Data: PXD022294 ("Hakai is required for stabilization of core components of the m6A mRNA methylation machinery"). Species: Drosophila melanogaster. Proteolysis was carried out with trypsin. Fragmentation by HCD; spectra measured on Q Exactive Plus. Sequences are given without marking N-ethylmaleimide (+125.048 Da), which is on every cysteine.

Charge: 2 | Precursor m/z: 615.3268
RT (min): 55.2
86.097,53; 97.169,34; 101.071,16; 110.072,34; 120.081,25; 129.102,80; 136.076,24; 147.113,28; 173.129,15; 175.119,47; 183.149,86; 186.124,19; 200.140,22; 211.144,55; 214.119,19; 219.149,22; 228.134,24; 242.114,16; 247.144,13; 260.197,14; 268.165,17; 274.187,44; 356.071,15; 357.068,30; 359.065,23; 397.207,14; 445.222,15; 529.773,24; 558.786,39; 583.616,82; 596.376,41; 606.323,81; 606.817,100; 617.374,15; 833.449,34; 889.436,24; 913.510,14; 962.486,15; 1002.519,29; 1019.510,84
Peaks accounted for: -
Assignment: unassigned
Observed mass: 1228.639 Da